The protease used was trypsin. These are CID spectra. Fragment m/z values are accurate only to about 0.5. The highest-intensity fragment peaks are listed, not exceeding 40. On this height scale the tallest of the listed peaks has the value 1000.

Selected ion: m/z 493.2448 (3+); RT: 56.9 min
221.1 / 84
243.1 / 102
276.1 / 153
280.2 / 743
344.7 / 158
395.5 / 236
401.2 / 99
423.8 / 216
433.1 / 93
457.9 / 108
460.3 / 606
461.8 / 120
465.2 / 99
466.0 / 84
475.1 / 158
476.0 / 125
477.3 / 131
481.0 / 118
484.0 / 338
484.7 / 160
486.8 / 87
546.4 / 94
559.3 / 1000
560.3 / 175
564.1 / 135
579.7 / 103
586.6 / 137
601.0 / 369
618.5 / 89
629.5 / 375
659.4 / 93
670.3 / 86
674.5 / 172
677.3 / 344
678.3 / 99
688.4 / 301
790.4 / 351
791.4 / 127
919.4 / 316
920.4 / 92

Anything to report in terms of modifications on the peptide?
None to report.

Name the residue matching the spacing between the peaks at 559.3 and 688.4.
The difference is 129.1, which corresponds to glutamate (E), residue mass 129.0.

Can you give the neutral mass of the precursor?
The neutral mass is 1476.713 Da, from (m/z − 1.00728) × 3.

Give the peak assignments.
221.1 = b2; 276.1 = y2; 280.2 = y5++; 344.7 = y6++; 401.2 = y7++; 457.9 = y8++; 460.3 = b8++; 559.3 = y5; 560.3 = y5 iso1; 564.1 = b5; 579.7 = y10++; 629.5 = y11++; 670.3 = y6-H2O; 677.3 = b6; 678.3 = b6 iso1; 688.4 = y6; 790.4 = b7; 791.4 = b7 iso1; 919.4 = b8; 920.4 = b8 iso1

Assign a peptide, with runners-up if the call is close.
GYVDEIIEPADTR
Chance of being right: 99%

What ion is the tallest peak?
What appears at m/z 559.3 is y5, namely the last 5 residues (PADTR), charge 1+.

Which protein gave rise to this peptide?
Acetyl-CoA carboxylase, carboxyltransferase component (SAMN02745229_02303, A0A1M5ZIK5, Butyrivibrio fibrisolvens), residues 436 to 448.

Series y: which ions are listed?
y2, y5, y6, y7, y8, y10 and y11.

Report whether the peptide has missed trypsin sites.
It has none.